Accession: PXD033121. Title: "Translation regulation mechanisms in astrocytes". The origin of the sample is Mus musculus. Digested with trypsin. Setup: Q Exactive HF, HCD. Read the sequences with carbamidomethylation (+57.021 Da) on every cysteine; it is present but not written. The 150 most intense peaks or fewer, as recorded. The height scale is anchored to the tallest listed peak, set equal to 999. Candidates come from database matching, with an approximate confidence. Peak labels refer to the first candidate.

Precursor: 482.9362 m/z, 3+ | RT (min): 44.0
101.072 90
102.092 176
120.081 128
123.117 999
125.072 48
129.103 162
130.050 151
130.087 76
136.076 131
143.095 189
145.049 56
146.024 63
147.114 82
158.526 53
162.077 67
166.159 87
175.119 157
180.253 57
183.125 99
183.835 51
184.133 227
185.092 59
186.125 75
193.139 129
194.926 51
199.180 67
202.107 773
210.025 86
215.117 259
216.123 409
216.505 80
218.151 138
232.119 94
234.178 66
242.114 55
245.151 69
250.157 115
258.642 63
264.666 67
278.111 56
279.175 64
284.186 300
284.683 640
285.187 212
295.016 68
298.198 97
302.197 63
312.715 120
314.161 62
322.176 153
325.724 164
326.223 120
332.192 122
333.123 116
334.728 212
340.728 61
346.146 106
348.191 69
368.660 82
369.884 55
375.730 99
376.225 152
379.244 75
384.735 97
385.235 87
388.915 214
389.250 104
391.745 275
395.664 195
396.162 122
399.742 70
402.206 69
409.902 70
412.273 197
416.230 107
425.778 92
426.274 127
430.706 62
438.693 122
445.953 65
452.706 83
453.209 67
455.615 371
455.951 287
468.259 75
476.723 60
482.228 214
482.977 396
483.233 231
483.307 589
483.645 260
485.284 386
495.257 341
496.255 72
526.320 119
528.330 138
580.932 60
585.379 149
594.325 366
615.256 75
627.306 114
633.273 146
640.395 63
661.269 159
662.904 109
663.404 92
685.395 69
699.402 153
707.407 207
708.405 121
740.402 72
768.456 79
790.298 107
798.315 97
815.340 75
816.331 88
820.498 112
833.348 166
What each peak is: 594.325 (y5), 495.257 (y4), 707.407 (y6), 129.103 (y1-H2O), 218.151 (y2), 136.076 (Y immonium), 332.192 (y3), 708.405 (y6 M+1), 627.306 (b6), 820.498 (y7), 101.072 (Q immonium), 147.114 (y1), 130.087 (y1-NH3), 468.259 (b9-NH3++), 740.402 (b7), 402.206 (b4), 314.161 (b6++)
Top hit: Q[+0.9840]GKSPQLLVYNAK (prob. 0.85)
Calculated monoisotopic mass: 1445.7878 Da | Matched intensity: 13% | Bond coverage: 8 of 12 | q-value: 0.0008 | Precursor neutral mass: 1445.787 Da | Order not shown by the fragments: Q1-S4, P5-Q6